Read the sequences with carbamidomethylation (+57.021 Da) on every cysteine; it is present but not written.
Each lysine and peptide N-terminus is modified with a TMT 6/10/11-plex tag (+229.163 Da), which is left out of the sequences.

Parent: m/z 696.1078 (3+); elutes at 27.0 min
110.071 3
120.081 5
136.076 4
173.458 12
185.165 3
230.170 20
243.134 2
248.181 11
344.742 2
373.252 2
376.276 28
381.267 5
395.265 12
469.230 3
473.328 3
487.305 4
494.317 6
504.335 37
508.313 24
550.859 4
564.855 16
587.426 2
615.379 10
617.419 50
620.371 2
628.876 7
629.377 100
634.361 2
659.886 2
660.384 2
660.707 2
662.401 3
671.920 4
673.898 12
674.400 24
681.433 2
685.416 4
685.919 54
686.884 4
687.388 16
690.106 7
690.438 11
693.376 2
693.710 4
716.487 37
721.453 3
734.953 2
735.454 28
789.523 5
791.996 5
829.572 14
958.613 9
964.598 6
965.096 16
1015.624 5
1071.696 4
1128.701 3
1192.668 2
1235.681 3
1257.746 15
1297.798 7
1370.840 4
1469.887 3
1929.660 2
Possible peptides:
1) KTTPELEIVLQK - almost certain, 99%
Molecular formula: C87[13C]12H171N18[15N]3O26
Calculated monoisotopic mass: 2085.3018 Da
Precursor error: -0.1 ppm
Matched intensity: 73%
Bonds covered: 10 of 11
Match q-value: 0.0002
Protein: Elongator complex protein 1 (ELP1, O95163)
Residues: 846-857
Order not shown by the fragments: P4-E5
Ion assignments: [(230.170, "tag ion"), (243.134, "int EL"), (344.742, "b2++"), (376.276, "y1"), (395.265, "b3++"), (469.230, "int PELE"), (487.305, "y2-NH3"), (504.335, "y2"), (508.313, "b5++"), (564.855, "b6++"), (587.426, "b1"), (617.419, "y3"), (620.371, "b7-H2O++"), (629.377, "b7++"), (685.919, "b8++"), (690.106, "precursor-H2O+++"), (690.438, "precursor-NH3+++"), (716.487, "y4"), (735.454, "b9++"), (789.523, "b3"), (791.996, "b10++"), (829.572, "y5"), (958.613, "y6"), (1015.624, "b5"), (1071.696, "y7"), (1128.701, "b6"), (1257.746, "b7"), (1297.798, "y9"), (1370.840, "b8"), (1469.887, "b9")]

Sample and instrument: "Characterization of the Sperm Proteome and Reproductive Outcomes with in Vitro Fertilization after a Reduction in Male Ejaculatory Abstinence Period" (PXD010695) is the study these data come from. Taxon: Homo sapiens. The sample: material: sperm from semen; clinical group: normal. The protein sample was treated with trypsin for digestion. MS instrument: Orbitrap Fusion | fragmentation: HCD.